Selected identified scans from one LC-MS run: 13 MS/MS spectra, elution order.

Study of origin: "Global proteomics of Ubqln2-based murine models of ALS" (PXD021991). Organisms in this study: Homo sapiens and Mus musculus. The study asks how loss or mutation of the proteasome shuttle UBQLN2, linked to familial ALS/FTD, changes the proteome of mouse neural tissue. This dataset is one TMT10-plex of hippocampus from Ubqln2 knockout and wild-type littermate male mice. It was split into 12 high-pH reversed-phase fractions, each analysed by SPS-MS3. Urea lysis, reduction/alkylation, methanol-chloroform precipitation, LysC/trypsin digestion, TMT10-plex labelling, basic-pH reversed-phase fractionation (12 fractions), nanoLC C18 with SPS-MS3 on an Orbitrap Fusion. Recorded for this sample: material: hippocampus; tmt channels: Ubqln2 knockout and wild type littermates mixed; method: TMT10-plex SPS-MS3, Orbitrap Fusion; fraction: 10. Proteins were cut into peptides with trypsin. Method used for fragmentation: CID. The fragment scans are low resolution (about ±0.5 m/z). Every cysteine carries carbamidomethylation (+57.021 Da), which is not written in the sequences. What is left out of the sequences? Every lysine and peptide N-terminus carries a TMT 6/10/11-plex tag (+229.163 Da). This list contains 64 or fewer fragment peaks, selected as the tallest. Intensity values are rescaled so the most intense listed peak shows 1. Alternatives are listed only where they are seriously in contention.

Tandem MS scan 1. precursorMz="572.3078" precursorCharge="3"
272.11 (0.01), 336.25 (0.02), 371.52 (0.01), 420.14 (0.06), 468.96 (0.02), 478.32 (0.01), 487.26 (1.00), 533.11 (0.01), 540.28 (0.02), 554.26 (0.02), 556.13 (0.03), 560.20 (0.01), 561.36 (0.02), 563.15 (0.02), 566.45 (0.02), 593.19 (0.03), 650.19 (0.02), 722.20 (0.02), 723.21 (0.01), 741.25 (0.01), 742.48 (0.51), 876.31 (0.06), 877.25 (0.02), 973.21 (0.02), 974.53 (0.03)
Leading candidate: VASSPAPPEGPSHPR
Estimated probability: 90%
Other contenders: none
Modified residues: only the fixed ones | Chemical formula: C72[13C]4H120N21[15N]O23 | Share of listed intensity explained: 87% | Backbone bonds with an ion: 6 of 14 | Order taken from the database: V1-P5, P8-E9, P11-H13, P14-R15
Assignments: y2 at 272.11; b5++ at 336.25; b7++ at 420.14; y9++ or b3 at 487.26; b4-H2O at 556.13; y5 at 593.19; y6 at 650.19; b6 at 742.48; y8 at 876.31; y8 iso1 at 877.25

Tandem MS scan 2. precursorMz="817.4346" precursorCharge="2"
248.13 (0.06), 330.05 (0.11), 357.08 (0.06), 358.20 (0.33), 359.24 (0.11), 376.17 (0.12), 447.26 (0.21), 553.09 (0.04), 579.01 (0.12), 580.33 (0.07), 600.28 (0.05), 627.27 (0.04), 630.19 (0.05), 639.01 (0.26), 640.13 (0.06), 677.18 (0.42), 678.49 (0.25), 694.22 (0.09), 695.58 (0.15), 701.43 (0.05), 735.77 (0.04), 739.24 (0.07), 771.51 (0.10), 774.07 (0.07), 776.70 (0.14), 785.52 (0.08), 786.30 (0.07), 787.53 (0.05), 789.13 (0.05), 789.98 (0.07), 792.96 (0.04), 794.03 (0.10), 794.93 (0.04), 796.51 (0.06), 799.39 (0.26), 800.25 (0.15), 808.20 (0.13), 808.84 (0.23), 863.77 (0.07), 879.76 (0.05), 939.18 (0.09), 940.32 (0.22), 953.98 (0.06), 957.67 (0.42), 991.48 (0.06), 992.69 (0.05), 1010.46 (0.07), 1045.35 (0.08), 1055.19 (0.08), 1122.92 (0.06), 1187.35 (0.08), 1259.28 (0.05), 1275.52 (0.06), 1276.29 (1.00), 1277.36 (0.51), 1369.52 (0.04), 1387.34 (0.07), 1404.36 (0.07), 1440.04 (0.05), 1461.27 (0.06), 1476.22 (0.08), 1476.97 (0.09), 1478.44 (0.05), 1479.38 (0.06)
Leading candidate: QPGMGAADTEAK
Estimated probability: 99%
Other contenders: none
Modified residues: only the fixed ones | Chemical formula: C63[13C]8H118N16[15N]2O23S | Share of listed intensity explained: 50% | Backbone bonds with an ion: 6 of 11 | Order taken from the database: P2-M4, G5-A6, A7-D8, T9-E10
Assignments: a1 at 330.05; b1 at 358.20; y1 at 376.17; y2 at 447.26; y11++ at 639.01; y4 at 677.18; b6 at 771.51; precursor-H2O++ at 808.20; b8-NH3 at 940.32; b8 at 957.67; y8 at 991.48; b10 at 1187.35; y11 at 1276.29; y11 iso1 at 1277.36

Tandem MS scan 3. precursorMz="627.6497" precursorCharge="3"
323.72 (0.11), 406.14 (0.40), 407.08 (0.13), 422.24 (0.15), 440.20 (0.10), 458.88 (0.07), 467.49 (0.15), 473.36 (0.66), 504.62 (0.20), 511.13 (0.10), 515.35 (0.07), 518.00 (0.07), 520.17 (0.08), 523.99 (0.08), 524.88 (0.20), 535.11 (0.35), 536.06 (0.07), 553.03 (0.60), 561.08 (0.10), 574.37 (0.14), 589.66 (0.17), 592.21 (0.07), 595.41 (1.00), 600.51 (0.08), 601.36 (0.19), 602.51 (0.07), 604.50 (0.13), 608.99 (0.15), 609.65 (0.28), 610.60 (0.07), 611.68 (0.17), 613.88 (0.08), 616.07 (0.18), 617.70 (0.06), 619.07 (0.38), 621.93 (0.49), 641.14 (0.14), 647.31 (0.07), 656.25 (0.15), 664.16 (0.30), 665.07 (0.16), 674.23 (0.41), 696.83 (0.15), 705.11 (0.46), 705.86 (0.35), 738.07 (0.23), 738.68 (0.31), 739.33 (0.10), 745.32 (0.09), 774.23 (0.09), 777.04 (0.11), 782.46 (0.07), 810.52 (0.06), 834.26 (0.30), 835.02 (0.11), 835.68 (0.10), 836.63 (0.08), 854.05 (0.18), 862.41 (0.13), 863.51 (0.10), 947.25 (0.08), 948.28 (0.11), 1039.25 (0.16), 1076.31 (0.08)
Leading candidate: RMEGSGSLGLEESGSR
Estimated probability: 99%
Other contenders: none
Modified residues: only the fixed ones | Chemical formula: C72[13C]4H130N23[15N]O29S | Share of listed intensity explained: 35% | Backbone bonds with an ion: 10 of 15 | Order taken from the database: R1-E3, S5-S7, S13-G14
Assignments: b3++ at 323.72; y4 at 406.14; y4 iso1 at 407.08; b8-H2O++ at 515.35; y5 at 535.11; y5 iso1 at 536.06; b9++ at 553.03; y12++ at 589.66; precursor-H2O+++ at 621.93; y6-NH3 at 647.31; y6 at 664.16; y6 iso1 at 665.07; b11++ at 674.23; b12++ at 738.68; b14++ at 810.52; y8 at 834.26; b15++ at 854.05; y9 at 947.25

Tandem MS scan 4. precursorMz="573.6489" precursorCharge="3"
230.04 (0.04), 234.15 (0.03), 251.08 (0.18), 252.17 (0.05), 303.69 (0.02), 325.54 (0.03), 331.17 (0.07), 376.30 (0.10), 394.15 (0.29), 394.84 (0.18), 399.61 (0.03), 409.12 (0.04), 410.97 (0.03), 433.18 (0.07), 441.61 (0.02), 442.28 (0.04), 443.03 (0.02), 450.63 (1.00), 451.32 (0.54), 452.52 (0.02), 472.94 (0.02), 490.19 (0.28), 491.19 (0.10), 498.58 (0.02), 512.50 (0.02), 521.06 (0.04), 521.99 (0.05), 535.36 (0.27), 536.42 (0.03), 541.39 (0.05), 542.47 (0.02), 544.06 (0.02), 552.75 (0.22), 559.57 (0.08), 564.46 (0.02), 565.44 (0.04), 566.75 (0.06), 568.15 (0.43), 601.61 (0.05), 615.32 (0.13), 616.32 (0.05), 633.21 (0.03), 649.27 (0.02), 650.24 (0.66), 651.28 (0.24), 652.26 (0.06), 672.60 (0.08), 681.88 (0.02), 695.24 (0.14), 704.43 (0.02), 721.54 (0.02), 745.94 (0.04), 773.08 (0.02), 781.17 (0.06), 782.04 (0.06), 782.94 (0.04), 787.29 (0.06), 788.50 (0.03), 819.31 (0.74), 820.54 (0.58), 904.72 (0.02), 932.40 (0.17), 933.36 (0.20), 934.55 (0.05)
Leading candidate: TPIYDLHCNK
Estimated probability: 99%
Other contenders: none
Modified residues: only the fixed ones | Chemical formula: C71[13C]8H125N17[15N]2O21S | Share of listed intensity explained: 54% | Backbone bonds with an ion: 8 of 9 | Order taken from the database: P2-I3
Assignments: y3++ at 325.54; b1 at 331.17; y1 at 376.30; y4++ at 394.15; y5++ at 450.63; y2 at 490.19; y2 iso1 at 491.19; b7++ at 535.36; b3 at 541.39; b3 iso1 at 542.47; b8++ at 615.32; y3-NH3 at 633.21; y3 at 650.24; y3 iso1 at 651.28; y9++ at 695.24; b4 at 704.43; y4 at 787.29; b5 at 819.31; b6 at 932.40

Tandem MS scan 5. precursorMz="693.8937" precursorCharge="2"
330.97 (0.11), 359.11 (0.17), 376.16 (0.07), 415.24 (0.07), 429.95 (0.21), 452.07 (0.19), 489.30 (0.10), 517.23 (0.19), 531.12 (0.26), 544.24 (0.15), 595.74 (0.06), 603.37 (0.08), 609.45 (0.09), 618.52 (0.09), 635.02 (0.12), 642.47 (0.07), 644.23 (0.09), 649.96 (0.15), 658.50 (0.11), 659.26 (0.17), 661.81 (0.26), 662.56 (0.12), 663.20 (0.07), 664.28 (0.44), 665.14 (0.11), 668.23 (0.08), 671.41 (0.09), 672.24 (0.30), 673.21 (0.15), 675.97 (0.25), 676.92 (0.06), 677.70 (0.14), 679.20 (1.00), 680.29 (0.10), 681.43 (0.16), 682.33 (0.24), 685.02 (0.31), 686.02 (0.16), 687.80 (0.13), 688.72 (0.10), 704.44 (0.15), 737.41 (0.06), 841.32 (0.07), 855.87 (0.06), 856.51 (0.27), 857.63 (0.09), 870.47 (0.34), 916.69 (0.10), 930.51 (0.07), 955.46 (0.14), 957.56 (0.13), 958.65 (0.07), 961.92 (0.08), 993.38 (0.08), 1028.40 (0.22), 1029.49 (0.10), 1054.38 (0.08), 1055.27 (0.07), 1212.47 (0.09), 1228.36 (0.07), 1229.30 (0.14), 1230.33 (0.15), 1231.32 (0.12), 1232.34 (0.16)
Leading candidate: EASPLEVVGTR
Estimated probability: 99%
Other contenders: none
Modified residues: only the fixed ones | Chemical formula: C57[13C]4H104N15[15N]O20 | Share of listed intensity explained: 32% | Backbone bonds with an ion: 7 of 10 | Order taken from the database: P4-E6, G9-T10
Assignments: a1 or y6++ at 330.97; b1 at 359.11; y4-NH3 at 415.24; b2 at 429.95; a3 at 489.30; b3 at 517.23; y5 at 531.12; y6-H2O at 642.47; precursor-H2O++ at 685.02; b6 at 856.51; b6 iso1 at 857.63; y8 at 870.47; b7 at 955.46; y9 at 957.56; y9 iso1 at 958.65; y10 at 1028.40; y10 iso1 at 1029.49; b8 at 1054.38; b8 iso1 at 1055.27; b10 at 1212.47

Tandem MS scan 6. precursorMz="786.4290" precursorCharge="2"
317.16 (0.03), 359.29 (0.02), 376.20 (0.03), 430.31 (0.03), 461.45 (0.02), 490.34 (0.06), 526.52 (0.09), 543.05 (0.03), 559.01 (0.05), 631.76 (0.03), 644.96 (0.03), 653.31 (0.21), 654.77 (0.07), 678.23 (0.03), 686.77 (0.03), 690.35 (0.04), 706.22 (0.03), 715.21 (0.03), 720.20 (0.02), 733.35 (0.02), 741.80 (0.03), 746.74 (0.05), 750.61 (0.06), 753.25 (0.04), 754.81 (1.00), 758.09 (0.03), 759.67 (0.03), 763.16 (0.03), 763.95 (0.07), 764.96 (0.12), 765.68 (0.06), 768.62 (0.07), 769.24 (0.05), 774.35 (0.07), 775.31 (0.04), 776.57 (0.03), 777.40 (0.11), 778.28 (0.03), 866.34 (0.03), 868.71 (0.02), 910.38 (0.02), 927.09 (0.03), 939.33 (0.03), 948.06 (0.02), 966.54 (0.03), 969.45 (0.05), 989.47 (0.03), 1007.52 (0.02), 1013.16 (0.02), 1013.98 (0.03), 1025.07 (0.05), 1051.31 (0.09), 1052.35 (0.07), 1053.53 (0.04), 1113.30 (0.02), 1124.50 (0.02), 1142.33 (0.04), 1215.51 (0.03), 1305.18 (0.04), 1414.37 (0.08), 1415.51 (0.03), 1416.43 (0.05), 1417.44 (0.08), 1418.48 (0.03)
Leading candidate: SIECYSINK
Estimated probability: 90%
Other contenders: none
Modified residues: only the fixed ones | Chemical formula: C63[13C]8H116N14[15N]2O21S | Share of listed intensity explained: 10% | Backbone bonds with an ion: 6 of 8 | Order taken from the database: E3-Y5
Assignments: b1 at 317.16; y1-NH3 at 359.29; y1 at 376.20; b2 at 430.31; y2 at 490.34; y4 at 690.35; precursor-H2O++ at 777.40; b6 at 969.45; y7-H2O at 1124.50

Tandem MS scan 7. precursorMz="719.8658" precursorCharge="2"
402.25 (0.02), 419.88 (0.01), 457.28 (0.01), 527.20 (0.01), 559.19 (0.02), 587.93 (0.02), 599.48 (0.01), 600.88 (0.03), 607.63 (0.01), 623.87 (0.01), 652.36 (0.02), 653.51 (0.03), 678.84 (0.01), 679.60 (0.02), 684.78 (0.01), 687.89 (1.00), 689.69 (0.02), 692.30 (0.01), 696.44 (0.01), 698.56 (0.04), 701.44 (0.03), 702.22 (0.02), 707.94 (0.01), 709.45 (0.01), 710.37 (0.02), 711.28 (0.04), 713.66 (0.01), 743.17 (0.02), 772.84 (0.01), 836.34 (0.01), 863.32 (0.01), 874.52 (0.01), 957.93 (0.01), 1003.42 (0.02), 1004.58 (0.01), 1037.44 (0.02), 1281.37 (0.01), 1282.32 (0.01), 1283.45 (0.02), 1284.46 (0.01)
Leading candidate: SIEALMEM[Oxidation]NR
Estimated probability: 85%
Other contenders: none
Modified residues: oxidation on M8 | Chemical formula: C56[13C]4H104N15[15N]O20S2 | Share of listed intensity explained: 0% | Backbone bonds with an ion: 0 of 9 | Order taken from the database: S1-R10
Assignments: no ion series assigned

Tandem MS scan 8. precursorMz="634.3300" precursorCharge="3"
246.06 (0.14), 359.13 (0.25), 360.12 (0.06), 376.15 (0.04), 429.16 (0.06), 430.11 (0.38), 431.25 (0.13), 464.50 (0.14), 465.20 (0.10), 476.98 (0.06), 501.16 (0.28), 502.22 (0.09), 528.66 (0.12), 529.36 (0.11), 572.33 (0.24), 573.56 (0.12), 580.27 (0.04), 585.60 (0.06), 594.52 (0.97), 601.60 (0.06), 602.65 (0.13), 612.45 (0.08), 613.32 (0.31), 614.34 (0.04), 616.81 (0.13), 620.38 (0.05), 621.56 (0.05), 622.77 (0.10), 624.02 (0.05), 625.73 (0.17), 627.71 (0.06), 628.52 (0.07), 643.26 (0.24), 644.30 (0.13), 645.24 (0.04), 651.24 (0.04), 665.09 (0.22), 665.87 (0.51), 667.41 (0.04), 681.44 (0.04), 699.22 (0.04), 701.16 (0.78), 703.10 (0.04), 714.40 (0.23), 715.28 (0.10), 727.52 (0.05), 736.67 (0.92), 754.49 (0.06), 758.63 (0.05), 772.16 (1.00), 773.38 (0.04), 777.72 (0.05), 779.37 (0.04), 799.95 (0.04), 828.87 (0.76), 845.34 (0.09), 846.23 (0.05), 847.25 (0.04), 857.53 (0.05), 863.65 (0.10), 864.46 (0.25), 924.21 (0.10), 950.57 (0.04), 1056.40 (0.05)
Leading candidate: QGPTDEAQMAAAAALAR
Estimated probability: 99%
Other contenders: none
Modified residues: only the fixed ones | Chemical formula: C76[13C]4H134N23[15N]O27S | Share of listed intensity explained: 71% | Backbone bonds with an ion: 11 of 16 | Order taken from the database: Q1-T4, D5-E6, A7-Q8
Assignments: y2 at 246.06; y3 at 359.13; y3 iso1 at 360.12; y4 at 430.11; y4 iso1 at 431.25; y5 at 501.16; y5 iso1 at 502.22; b8++ at 528.66; y6 at 572.33; b9++ at 594.52; b4 at 613.32; b4 iso1 at 614.34; y7 at 643.26; y7 iso1 at 644.30; b11++ at 665.09; b12++ at 701.16; y8 at 714.40; y8 iso1 at 715.28; b13++ at 736.67; y16++ or b14++ at 772.16; b15++ at 828.87; y9 at 845.34; y9 iso1 at 846.23; b6 at 857.53; b16++ at 863.65; b8 at 1056.40

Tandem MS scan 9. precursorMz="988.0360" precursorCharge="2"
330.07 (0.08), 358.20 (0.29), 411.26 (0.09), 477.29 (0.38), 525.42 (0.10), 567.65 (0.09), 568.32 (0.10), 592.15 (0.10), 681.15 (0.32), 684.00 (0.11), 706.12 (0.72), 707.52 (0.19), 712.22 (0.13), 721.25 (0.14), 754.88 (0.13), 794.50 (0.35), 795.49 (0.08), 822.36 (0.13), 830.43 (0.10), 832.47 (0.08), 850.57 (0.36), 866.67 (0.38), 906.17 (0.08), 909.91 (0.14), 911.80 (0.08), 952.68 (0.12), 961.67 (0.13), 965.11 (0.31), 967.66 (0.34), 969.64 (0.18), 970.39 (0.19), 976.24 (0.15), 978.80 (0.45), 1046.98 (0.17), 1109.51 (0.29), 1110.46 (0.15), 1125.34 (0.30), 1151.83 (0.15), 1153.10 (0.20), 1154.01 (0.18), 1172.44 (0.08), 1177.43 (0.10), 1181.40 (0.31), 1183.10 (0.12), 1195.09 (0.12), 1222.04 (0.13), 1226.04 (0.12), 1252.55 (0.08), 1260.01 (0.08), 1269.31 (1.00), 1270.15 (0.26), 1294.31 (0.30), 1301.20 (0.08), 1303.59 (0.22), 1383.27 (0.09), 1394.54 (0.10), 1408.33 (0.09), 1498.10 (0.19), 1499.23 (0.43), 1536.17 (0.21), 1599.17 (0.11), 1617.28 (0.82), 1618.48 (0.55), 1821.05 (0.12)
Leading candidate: QPLLLSEDEEDTK
Estimated probability: 99%
Other contenders: none
Modified residues: only the fixed ones | Chemical formula: C80[13C]8H145N17[15N]2O31 | Share of listed intensity explained: 29% | Backbone bonds with an ion: 9 of 12 | Order taken from the database: P2-L3, S6-E7, T12-K13
Assignments: a1 at 330.07; b1 at 358.20; y2 at 477.29; b3 at 568.32; y3 at 592.15; b4 at 681.15; y4 at 721.25; b5 at 794.50; b5 iso1 at 795.49; y5-H2O at 832.47; y5 at 850.57; y6 at 965.11; precursor-H2O++ at 978.80; b8 at 1125.34; y8 at 1181.40; y9 at 1294.31

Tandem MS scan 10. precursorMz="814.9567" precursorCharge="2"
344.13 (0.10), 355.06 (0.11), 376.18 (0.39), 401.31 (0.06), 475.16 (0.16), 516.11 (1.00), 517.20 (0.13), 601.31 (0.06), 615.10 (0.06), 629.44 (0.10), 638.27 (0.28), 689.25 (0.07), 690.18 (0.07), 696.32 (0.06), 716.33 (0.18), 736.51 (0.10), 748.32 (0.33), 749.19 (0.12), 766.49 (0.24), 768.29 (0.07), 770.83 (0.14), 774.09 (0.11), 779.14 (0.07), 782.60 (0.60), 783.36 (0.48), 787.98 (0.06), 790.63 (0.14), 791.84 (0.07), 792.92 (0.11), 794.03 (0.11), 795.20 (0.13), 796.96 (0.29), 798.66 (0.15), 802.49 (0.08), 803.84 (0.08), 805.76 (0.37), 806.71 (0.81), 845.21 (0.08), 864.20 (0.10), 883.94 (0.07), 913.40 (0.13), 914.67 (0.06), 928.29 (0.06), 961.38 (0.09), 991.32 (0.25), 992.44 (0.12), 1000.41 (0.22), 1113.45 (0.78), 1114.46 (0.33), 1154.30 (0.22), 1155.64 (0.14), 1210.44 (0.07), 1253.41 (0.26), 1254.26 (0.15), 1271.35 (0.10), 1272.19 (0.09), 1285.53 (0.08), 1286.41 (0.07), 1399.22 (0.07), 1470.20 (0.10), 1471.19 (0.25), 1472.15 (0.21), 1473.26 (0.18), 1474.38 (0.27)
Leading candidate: NGDLSFQYVK
Estimated probability: 99%
Other contenders: none
Modified residues: only the fixed ones | Chemical formula: C69[13C]8H119N15[15N]2O21 | Share of listed intensity explained: 56% | Backbone bonds with an ion: 7 of 9 | Order taken from the database: G2-D3, F6-Q7
Assignments: b1 at 344.13; y1 at 376.18; y2 at 475.16; b3 at 516.11; b3 iso1 at 517.20; a4 at 601.31; y3 at 638.27; b5 at 716.33; y4-H2O at 748.32; y4-H2O iso1 at 749.19; precursor-H2O++ at 805.76; precursor-NH3++ at 806.71; b6-H2O at 845.21; y5 at 913.40; b7 at 991.32; b7 iso1 at 992.44; y6 at 1000.41; y7 at 1113.45; y7 iso1 at 1114.46; b8 at 1154.30; y8-H2O at 1210.44; b9 at 1253.41; b9 iso1 at 1254.26; y9 at 1285.53; y9 iso1 at 1286.41

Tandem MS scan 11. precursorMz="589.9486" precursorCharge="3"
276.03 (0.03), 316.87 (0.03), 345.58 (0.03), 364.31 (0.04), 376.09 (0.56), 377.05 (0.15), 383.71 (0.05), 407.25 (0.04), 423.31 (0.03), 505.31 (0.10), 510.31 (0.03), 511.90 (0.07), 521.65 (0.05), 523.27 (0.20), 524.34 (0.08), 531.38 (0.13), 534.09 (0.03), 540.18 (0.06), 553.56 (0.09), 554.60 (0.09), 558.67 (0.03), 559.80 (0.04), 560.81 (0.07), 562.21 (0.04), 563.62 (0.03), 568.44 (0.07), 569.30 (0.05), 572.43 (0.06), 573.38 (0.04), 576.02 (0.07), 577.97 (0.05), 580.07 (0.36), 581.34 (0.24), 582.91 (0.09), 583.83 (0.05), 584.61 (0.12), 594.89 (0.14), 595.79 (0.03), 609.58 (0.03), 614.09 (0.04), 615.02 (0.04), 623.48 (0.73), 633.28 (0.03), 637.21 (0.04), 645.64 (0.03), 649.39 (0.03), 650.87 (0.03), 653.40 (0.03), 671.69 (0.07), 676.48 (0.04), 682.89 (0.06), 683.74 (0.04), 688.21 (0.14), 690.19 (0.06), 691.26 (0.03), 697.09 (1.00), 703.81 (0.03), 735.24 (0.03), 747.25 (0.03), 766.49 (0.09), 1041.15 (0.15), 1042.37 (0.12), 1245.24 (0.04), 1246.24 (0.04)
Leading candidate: EDYECDFGFK
Estimated probability: 99%
Other contenders: none
Modified residues: only the fixed ones | Chemical formula: C74[13C]8H116N14[15N]2O25S | Share of listed intensity explained: 59% | Backbone bonds with an ion: 5 of 9 | Order taken from the database: E1-Y3, E4-D6
Assignments: y1 at 376.09; y1 iso1 at 377.05; y2-H2O at 505.31; y2 at 523.27; y2 iso1 at 524.34; y3-H2O at 562.21; y3 at 580.07; b7++ at 594.89; b8++ at 623.48; b3 at 637.21; b9-H2O++ or b9-NH3++ at 688.21; b9++ at 697.09; b6 at 1041.15; b8 at 1245.24; b8 iso1 at 1246.24

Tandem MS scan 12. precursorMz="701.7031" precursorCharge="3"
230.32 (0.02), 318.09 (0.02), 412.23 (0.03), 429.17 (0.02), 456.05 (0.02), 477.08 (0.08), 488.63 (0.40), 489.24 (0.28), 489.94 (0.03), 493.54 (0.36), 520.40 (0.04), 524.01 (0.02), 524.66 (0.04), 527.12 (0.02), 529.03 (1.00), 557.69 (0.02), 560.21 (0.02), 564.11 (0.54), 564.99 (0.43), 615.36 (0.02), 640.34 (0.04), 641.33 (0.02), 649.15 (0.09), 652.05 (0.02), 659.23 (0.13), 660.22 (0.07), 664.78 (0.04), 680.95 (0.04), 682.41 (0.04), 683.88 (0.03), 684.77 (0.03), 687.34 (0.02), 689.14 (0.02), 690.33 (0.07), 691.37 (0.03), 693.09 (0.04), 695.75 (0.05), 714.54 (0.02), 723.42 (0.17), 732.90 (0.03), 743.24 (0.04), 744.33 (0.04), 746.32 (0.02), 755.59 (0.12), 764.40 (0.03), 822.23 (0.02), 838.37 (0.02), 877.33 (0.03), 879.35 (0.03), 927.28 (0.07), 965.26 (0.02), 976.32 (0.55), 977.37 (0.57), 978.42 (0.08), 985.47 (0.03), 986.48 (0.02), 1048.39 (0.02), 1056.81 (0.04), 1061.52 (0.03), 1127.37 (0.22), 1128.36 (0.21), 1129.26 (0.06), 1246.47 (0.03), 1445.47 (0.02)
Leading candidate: VLDGELEAAPGYPQSTAR
Estimated probability: 90%
Other contenders: none
Modified residues: only the fixed ones | Chemical formula: C89[13C]4H148N23[15N]O31 | Share of listed intensity explained: 51% | Backbone bonds with an ion: 5 of 17 | Order taken from the database: V1-E5, L6-E7, G11-Y12, P13-R18
Assignments: y9++ at 488.63; b7++ at 493.54; a3 at 529.03; b9++ at 564.11; y6 at 659.23; y13++ at 680.95; precursor-H2O+++ at 695.75; b5 at 743.24; b6-H2O at 838.37; y8 at 879.35; y9 at 976.32; b7 at 985.47; b7 iso1 at 986.48; b9 at 1127.37

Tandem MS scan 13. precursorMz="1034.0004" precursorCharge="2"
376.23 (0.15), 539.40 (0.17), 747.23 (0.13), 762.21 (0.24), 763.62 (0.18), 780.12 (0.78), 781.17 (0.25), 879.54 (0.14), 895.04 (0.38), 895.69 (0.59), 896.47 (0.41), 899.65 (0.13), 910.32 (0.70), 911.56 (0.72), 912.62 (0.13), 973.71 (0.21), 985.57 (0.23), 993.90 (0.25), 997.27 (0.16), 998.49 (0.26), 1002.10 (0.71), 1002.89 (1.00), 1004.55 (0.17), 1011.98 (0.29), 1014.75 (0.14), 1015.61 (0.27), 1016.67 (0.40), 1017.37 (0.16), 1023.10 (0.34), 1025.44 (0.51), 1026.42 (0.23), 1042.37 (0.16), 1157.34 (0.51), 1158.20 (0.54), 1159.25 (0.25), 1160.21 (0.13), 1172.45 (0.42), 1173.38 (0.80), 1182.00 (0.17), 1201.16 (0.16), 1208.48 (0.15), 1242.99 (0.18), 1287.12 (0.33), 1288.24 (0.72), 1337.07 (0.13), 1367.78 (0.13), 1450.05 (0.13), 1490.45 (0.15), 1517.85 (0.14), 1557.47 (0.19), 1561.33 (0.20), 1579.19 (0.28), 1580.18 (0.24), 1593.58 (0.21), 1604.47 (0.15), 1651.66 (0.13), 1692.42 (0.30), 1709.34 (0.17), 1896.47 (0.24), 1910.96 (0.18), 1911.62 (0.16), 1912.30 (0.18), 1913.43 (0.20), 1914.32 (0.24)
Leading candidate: SFNSDDFDYEELK
Estimated probability: 99%
Other contenders: none
Modified residues: only the fixed ones | Chemical formula: C87[13C]8H137N17[15N]2O32 | Share of listed intensity explained: 25% | Backbone bonds with an ion: 6 of 12 | Order taken from the database: S1-D5, E10-L12
Assignments: y1 at 376.23; y4 at 747.23; b5-H2O at 762.21; b5 at 780.12; b5 iso1 at 781.17; b6 at 895.04; y5 at 910.32; y6 at 1025.44; y6 iso1 at 1026.42; b7 at 1042.37; b8 at 1157.34; y7 at 1172.45; b11-NH3 at 1561.33